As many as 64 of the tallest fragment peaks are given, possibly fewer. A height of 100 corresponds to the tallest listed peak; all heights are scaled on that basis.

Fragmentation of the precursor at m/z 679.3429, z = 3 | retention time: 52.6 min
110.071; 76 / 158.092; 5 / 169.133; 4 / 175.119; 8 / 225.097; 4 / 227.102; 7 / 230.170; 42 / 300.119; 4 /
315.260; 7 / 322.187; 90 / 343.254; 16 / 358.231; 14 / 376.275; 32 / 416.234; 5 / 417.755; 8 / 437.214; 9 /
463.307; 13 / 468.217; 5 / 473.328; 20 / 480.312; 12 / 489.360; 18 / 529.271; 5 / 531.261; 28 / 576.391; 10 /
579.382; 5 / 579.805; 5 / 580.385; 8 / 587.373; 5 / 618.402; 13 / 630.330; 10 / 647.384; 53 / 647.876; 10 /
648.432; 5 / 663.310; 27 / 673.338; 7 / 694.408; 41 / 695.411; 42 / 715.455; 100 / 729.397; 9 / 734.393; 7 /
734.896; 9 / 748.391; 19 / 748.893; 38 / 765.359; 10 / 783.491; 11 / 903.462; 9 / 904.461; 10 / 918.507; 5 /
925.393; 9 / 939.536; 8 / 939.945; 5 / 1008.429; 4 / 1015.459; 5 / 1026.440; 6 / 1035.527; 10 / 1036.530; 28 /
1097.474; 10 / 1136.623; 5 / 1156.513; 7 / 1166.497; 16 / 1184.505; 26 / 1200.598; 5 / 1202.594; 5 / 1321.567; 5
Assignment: (+229.16)-GEN(+0.98)FSC(+57.02)TASHPELK(+229.16), 99%
Modifications: a TMT 6/10/11-plex tag on the N-terminus, deamidation on N3, carbamidomethylation on C6 and a TMT 6/10/11-plex tag on K14
Monoisotopic mass: 2035.0086 Da
Intensity explained: 42%
Backbone bonds with an ion: 11 of 13
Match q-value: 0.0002
Residues the ladder does not order: G1-E2, F4-S5
Annotated peaks: imm H at 110.071; whole tag at 230.170; y4(2+) at 358.231; y1 at 376.275; b2 at 416.234; y5-18(2+) at 417.755; y2 at 489.360; b3 at 531.261; y3 at 618.402; parent-18(3+) at 673.338; y4 at 715.455; b5 at 765.359; b6 at 925.393; y6 at 939.536; b7-18 at 1008.429; b7 at 1026.440; b8 at 1097.474; a9 at 1156.513; b9-18 at 1166.497; b9 at 1184.505; b10 at 1321.567

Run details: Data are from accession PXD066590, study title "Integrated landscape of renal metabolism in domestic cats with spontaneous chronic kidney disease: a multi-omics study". The analysed material came from Felis catus. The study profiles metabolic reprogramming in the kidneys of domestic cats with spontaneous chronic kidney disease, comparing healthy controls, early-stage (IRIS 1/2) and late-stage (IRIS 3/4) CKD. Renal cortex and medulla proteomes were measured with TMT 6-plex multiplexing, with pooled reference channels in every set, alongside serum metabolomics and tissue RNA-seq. Tissue bead-beaten in RIPA, spiked with beta-lactoglobulin, reduced, alkylated, acetone precipitated, trypsin/Lys-C digested, TMT 6-plex labelled, pooled, RP and SCX cleaned; nanoLC-MS/MS on Orbitrap Fusion Lumos, three injections per TMT set. Digest: trypsin. The instrument in this experiment was Orbitrap Fusion Lumos.